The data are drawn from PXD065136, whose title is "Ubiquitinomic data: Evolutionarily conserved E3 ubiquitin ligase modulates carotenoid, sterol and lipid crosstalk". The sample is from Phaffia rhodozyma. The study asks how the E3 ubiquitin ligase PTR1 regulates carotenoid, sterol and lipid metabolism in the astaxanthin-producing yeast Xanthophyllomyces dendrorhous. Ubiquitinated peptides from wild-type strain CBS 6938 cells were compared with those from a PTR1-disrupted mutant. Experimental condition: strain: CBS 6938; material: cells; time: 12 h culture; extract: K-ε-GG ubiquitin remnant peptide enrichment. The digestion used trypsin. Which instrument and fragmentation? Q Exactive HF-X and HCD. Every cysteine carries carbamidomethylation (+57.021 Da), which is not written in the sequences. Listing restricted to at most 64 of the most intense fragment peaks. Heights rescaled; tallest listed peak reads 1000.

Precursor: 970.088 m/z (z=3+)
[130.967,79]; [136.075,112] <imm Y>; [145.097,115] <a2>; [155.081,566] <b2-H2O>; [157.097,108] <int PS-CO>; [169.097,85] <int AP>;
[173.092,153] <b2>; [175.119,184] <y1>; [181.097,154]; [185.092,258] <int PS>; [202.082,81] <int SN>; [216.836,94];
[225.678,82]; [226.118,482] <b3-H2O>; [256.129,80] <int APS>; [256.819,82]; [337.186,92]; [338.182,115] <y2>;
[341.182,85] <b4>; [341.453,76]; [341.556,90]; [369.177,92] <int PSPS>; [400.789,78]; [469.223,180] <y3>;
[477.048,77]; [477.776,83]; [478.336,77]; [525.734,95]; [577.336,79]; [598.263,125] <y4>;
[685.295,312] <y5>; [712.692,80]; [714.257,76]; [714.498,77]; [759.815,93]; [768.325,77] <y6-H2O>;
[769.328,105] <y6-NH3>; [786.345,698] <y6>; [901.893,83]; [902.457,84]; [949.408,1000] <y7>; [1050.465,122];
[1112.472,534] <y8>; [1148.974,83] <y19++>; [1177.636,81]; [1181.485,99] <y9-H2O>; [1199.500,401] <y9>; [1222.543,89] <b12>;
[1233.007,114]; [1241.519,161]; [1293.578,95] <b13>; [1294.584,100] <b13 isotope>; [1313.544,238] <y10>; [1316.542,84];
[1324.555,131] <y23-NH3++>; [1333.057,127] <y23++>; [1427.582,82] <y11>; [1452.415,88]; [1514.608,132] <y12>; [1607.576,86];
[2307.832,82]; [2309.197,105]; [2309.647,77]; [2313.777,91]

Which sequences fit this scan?
ATAPSPSPHDNFATSNNSYYTSEMYR
Conf.: 99%

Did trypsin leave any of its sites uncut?
Count: 0.

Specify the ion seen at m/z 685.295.
That's y5 at m/z 685.295, in other words the last 5 residues (SEMYR), charge 1+.

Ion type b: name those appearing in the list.
b2, b4, b12 and b13.

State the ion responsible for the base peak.
m/z 949.408 is assigned as y7, that is, the last 7 residues (YTSEMYR), charge 1+.